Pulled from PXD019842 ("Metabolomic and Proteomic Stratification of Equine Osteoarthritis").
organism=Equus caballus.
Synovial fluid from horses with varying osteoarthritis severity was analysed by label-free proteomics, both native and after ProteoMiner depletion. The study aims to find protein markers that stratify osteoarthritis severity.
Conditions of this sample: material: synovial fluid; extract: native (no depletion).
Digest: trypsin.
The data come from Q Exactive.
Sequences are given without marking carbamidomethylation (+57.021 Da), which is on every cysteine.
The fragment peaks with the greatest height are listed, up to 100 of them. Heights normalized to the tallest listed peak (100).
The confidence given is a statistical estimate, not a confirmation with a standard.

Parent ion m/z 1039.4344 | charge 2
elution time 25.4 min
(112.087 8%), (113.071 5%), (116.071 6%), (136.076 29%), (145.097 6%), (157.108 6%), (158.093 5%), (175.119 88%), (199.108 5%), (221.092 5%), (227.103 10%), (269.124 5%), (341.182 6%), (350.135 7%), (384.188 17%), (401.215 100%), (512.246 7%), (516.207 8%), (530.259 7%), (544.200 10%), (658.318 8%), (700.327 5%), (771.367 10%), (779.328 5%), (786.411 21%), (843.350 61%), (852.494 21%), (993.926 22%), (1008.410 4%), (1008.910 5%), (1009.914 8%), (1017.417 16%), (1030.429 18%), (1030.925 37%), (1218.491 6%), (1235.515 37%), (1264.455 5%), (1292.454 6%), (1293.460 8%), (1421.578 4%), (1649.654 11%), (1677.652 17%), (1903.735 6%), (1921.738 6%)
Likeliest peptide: ATYGELADCCEKQEPER + a sodium ion in place of a proton (+21.982 Da) (site open)
How sure: 0.90
Source protein: Albumin (ALB, P35747); Neutral mass: 2076.854 Da
What each peak is: 175.119 = y1 +R; 401.215 = y3 +PE; 530.259 = y4 +E; 658.318 = y5 +Q; 786.411 = y6 +K; 1235.515 = y9 +CCE; 1421.578 = y11 +AD; 544.200 = b5; 843.350 = b8 +LAD; 1292.454 = b11 +CCE; 1677.652 = b14 +KQE; 1903.735 = b16 +PE; 157.108 = y1-18; 158.093 = y1-17; 384.188 = y3-17; 512.246 = y4-18; 1218.491 = y9-17; 145.097 = a2; 516.207 = a5; 1264.455 = a11; 1649.654 = a14; 1030.429 = precursor-18^2; 1030.925 = precursor-17^2; 199.108 = internal-EP-28; 221.092 = internal-YG; 227.103 = internal-EP; 112.087 = imm. R-17; 136.076 = imm. Y; 1293.460 = b11 isotope